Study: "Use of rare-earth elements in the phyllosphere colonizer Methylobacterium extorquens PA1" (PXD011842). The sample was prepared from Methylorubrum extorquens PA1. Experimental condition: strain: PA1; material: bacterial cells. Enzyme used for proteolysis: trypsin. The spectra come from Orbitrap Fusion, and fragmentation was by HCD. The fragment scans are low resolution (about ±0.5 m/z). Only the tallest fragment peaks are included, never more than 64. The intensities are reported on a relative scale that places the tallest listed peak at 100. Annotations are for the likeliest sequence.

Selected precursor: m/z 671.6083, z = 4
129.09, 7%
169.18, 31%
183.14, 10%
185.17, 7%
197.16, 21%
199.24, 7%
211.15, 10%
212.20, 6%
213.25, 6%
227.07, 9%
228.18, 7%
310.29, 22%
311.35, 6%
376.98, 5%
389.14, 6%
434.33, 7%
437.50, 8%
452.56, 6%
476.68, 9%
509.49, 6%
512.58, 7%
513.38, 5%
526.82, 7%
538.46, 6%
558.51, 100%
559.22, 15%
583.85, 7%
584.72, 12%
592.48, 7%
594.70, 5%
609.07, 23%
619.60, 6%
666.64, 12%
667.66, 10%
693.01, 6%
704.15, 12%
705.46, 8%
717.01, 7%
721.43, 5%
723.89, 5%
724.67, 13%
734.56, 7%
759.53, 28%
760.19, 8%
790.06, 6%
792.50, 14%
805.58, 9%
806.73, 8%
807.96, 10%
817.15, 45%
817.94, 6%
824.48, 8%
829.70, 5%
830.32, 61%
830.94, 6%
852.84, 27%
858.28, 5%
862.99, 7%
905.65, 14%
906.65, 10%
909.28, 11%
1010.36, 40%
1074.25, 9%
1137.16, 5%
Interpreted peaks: 558.51 (y5+), 437.50 (y8++), 609.07 (y11++), 666.64 (y12++), 723.89 (y13++), 759.53 (y14++), 817.15 (y15++), 852.84 (y16++), 909.28 (y17++), 1010.36 (y19++), 1074.25 (y20++), 792.50 (y22+++), 197.16 (b2+), 310.29 (b3+), 376.98 (b7++), 434.33 (b8++), 583.85 (b11++), 619.60 (b12++), 807.96 (y15-H2O++), 169.18 (a2+)
Top candidate: PVLNLKSDLADADDLETLMAGIGRR (confidence 99%)
Mass error: +1.1 ppm
Intensity explained: 52%
Backbone bonds with an ion: 14 of 24
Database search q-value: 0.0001
Taxon: Methylorubrum extorquens
Observed mass: 2682.404 Da
Residues the ladder does not order: P1-V2, N4-L5, L15-T17, L18-A20, G21-R25